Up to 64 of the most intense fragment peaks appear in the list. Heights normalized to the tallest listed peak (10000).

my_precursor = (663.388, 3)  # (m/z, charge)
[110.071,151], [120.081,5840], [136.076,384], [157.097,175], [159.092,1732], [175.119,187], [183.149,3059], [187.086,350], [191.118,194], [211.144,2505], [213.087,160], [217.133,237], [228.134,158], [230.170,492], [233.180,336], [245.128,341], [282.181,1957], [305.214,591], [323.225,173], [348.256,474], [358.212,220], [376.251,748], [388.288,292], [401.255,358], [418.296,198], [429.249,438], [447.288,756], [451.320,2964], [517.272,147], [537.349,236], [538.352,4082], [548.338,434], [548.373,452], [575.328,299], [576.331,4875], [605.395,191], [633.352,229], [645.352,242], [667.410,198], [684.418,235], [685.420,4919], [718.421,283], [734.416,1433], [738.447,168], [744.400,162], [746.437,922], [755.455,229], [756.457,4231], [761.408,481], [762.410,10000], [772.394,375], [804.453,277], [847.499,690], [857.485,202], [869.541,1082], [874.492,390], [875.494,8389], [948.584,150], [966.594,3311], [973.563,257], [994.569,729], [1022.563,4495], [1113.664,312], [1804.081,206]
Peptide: (tmtpro)-AAEWLFPLAFSK(tmtpro) (confidence 99%)
PTMs: a TMTpro tag on the N-terminus and a TMTpro tag on K12
Molecular formula: C85[13C]14H148N16[15N]4O22
Calculated monoisotopic mass: 1987.1428 Da
Cleavages seen: 11 of 11
Protein: NAD(+) hydrolase SARM1 (Sarm1, D3ZUM2)
Observed mass: 1987.142 Da
Residues the ladder does not order: none
Annotation: imm F = 120.08, imm W = 159.09, PL-CO internal = 183.15, PL internal = 211.14, FP-CO internal = 217.13, FP internal = 245.13, PLA internal = 282.18, intact tag = 305.21, a1 = 348.26, LFP internal = 358.21, b1 = 376.25, FPLA internal = 429.25, b2 = 447.29, y1 = 451.32, y2 = 538.35, a3 = 548.34, b3 = 576.33, y3-H2O = 667.41, y3 = 685.42, a4 = 734.42, y4-H2O = 738.45, b4-H2O = 744.40, y4 = 756.46, b4 = 762.41, a5 = 847.50, b5-H2O = 857.49, y5 = 869.54, b5 = 875.49, y6-H2O = 948.58, y6 = 966.59, a6 = 994.57, b6 = 1022.56, y7 = 1113.66

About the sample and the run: Derived from Rattus norvegicus. For digestion, trypsin was used. The experiment used Q Exactive HF as its mass spectrometer.